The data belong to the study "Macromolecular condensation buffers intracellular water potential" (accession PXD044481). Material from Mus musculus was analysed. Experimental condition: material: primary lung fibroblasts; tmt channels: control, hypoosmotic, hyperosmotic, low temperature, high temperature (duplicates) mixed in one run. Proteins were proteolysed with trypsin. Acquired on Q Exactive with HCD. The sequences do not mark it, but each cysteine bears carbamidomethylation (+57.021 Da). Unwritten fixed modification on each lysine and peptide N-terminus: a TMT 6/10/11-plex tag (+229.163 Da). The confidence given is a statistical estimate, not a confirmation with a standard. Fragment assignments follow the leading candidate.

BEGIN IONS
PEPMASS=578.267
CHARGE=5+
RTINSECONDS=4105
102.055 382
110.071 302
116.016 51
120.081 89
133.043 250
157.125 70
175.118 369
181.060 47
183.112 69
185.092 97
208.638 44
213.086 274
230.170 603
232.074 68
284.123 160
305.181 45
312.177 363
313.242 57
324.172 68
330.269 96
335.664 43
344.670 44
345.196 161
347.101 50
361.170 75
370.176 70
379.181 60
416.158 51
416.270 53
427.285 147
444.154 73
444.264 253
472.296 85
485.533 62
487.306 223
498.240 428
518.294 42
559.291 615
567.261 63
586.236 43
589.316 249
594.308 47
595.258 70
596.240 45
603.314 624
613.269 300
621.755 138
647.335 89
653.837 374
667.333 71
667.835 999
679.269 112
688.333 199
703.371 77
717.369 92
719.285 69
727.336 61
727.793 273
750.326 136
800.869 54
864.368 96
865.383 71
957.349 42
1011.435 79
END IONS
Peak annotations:
* 175.118 = y1
* 312.177 = y2
* 498.240 = y4
* 613.269 = y5
* 750.326 = y6
* 864.368 = y7
* 1011.435 = y8
* 586.236 = y9²⁺
* 621.755 = y10²⁺
* 679.269 = y11²⁺
* 727.793 = y12²⁺
* 485.533 = y12³⁺
* 345.196 = b1
* 444.264 = b2
* 559.291 = b3
* 688.333 = b4
* 603.314 = b6²⁺
* 667.835 = b7²⁺
* 717.369 = b8²⁺
* 595.258 = y5-H2O
* 596.240 = y5-NH3
* 719.285 = y12-NH3²⁺
* 594.308 = b6-H2O²⁺
* 416.270 = a2
* 185.092 = int(PD-CO)
* 213.086 = int(PD)
* 232.074 = int(AC)
* 284.123 = int(PDA)
* 347.101 = int(DAC)
* 444.154 = int(PDAC)
* 487.306 = int(KE)
* 518.294 = int(CK)
* 647.335 = int(ECK)
* 102.055 = immonium E
* 110.071 = immonium H
* 120.081 = immonium F
* 133.043 = immonium C(cam)
* 230.170 = whole tag
Peptide candidates:
1. DVDECKEVPDACFNHN[Deamidated]GEHR [very strong, 99%]
Mods: deamidation on N16; Calculated mass: 2886.3067 Da; Bonds covered: 17 of 19; Observed mass: 2886.299 Da; Order taken from the database: C5-K6, G17-E18